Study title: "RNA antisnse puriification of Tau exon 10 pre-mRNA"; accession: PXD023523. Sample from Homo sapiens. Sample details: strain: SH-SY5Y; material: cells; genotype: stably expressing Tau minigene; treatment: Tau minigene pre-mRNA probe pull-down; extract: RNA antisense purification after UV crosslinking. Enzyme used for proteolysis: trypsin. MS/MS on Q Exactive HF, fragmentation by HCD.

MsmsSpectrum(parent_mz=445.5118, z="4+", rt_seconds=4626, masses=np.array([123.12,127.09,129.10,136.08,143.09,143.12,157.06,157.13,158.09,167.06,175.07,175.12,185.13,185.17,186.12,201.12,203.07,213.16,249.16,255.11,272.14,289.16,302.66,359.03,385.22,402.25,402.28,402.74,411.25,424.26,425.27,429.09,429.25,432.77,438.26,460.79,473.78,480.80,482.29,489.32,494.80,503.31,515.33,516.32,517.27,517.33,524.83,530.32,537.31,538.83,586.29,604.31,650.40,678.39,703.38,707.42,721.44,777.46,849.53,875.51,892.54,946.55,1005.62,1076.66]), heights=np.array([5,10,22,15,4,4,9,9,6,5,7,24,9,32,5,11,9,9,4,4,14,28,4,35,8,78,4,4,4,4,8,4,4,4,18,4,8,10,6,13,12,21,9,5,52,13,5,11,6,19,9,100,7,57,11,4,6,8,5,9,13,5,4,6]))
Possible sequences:
1. GKTLHIK(carb)ALAVSDLNR	90%
PTMs: carbamylation on K7; Chemical formula: C77H135N25O23; Cleavages seen: 12 of 15; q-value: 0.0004; Order not shown by the fragments: G1-K2, T3-H5
What each peak is:
157.13: int AL-28
158.09: y_1-17
175.07: int SD-28
175.12: y_1
185.13: int AL
186.12: b_2
203.07: int SD
272.14: y_2-17
289.16: y_2
302.66: y_5^2+
385.22: y_3-17
402.25: y_3
402.74: b_7-17^2+
411.25: b_7^2+
438.26: b_8-17^2+
494.80: b_9-17^2+
503.31: b_9^2+
517.27: y_4
530.32: b_10-17^2+
537.31: b_5
538.83: b_10^2+
586.29: y_5-18
604.31: y_5
650.40: b_6
703.38: y_6
875.51: b_8-17
892.54: b_8
1005.62: b_9
1076.66: b_10